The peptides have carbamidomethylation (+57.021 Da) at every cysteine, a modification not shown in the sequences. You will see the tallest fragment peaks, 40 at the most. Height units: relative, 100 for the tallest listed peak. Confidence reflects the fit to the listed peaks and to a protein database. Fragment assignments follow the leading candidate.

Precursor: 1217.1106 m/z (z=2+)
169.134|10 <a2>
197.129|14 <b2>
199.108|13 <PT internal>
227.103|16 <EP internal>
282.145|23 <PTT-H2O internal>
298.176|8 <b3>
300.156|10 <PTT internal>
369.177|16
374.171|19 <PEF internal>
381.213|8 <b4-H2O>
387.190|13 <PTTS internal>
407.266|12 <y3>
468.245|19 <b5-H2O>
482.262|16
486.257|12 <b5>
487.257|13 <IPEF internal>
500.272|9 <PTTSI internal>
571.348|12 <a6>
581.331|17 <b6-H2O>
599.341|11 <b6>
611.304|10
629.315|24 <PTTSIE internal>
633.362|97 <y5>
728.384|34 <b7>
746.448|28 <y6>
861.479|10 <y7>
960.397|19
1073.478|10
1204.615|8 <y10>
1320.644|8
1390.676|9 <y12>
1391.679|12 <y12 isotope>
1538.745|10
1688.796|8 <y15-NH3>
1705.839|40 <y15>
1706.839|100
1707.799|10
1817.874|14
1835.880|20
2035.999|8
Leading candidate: VPTTSIEPAFADDDIDIPEFLK (confidence 99%)
Precursor error: +2.8 ppm | Cleavages seen: 11 of 21 | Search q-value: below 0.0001 | Measured neutral mass: 2432.207 Da

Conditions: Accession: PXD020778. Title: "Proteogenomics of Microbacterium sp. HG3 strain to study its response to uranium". The material is from Microbacterium sp. Recorded for this sample: strain: HG3. The peptides result from digestion with trypsin. MS used: Q Exactive HF.